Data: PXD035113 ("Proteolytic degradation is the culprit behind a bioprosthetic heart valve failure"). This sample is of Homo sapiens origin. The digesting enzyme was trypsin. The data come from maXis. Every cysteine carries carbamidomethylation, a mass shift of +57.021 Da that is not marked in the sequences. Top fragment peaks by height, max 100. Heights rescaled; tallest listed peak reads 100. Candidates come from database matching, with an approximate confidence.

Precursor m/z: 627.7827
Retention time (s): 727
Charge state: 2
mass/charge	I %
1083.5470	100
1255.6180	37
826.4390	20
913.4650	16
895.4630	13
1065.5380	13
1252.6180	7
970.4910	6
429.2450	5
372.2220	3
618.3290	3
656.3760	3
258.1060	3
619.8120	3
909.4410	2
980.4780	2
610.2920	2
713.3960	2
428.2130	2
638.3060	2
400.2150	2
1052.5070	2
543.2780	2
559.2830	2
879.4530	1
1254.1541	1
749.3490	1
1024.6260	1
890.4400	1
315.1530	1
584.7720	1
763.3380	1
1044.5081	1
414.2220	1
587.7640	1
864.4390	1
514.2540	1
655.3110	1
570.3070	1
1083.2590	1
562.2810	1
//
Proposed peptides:
#1 NCAEGLGTNYR	55%
#2 something else	45%
Neutral mass: 1253.551 Da
Matched peaks: y5+ 610.2920, y8+ 909.4410, y9+ 980.4780